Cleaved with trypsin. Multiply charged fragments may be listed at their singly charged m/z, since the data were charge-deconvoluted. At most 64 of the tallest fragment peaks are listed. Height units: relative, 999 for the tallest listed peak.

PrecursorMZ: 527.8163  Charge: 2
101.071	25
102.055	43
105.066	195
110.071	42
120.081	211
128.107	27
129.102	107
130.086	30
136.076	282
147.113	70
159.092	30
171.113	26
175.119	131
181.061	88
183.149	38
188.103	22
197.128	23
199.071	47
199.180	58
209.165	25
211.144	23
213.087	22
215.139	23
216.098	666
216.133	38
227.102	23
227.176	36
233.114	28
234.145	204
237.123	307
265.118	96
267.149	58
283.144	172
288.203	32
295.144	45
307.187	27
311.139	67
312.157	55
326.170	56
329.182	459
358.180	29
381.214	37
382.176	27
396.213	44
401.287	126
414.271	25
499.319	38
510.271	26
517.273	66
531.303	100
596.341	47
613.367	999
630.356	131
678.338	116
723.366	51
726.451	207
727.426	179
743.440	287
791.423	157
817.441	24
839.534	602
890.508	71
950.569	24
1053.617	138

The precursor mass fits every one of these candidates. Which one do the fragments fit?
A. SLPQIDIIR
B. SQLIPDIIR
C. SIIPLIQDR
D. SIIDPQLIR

SQLIPDIIR (B). Matched b and y fragment ions: 3 for A, 9 for B, 1 for C and 3 for D.

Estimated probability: 99%
Peak labels: {"175.119": "y1", "288.203": "y2", "401.287": "y3", "613.367": "y5", "307.187": "y5++", "726.451": "y6", "839.534": "y7", "216.098": "b2", "329.182": "b3", "596.341": "y5-NH3", "950.569": "y8-NH3", "199.071": "b2-NH3", "312.157": "b3-NH3", "188.103": "a2", "183.149": "int. IP-CO", "199.180": "int. LI-CO", "211.144": "int. IP", "213.087": "int. PD", "227.176": "int. LI", "326.170": "int. IPD", "101.071": "immonium Q"}